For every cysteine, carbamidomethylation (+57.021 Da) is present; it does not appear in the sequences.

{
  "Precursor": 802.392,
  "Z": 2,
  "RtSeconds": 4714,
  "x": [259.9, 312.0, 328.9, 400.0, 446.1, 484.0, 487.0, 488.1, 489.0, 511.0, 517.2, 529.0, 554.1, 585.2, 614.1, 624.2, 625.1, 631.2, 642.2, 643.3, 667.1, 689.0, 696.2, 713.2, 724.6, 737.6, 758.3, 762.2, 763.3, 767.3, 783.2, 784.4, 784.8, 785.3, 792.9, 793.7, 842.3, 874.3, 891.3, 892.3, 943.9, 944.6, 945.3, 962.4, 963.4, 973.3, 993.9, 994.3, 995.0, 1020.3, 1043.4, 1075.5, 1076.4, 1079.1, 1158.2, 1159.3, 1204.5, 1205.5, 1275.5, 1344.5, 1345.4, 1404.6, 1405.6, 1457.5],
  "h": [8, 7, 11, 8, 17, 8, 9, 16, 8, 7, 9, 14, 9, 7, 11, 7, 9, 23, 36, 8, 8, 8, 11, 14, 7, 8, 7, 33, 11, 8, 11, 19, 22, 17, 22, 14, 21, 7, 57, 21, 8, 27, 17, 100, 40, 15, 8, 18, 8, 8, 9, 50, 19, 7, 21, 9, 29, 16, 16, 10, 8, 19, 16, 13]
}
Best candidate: AQEAEIAEMNAWLK (0.99)
Modified residues: none
Monoisotopic mass: 1602.7712 Da
Intensity explained: 71%
Cleavages seen: 13 of 13
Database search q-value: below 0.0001
Measured neutral mass: 1602.769 Da
Stretches of unproven order: none
Peak labels: b3-NH3 312.0, b3 328.9, b4 400.0, y3 or y7²⁺ 446.1, b5-H2O 511.0, y4 517.2, b5 529.0, a6 or y5-NH3 614.1, b6-H2O 624.2, b6-NH3 625.1, y5 631.2, b6 642.2, b6 M+1 643.3, b7-NH3 696.2, b7 713.2, y6 762.2, y6 M+1 763.3, y13²⁺ 767.3, b8 842.3, y7-NH3 874.3, y7 891.3, y7 M+1 892.3, y8-NH3 or a9 945.3, y8 962.4, y8 M+1 963.4, b9 973.3, y9 1075.5, y9 M+1 1076.4, b11 1158.2, b11 M+1 1159.3, y10 1204.5, y10 M+1 1205.5, y11 1275.5, b12 1344.5, b12 M+1 1345.4, y12 1404.6, y12 M+1 1405.6, b13 1457.5

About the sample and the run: Sample from Rhizobium cf. leguminosarum. Experimental condition: material: whole cell lysate; treatment: sulfoquinovose. Cleavage enzyme: trypsin. Instrument: LTQ Orbitrap Elite; fragmentation: CID. Fragments were measured at unit resolution, so match them within 0.5 m/z.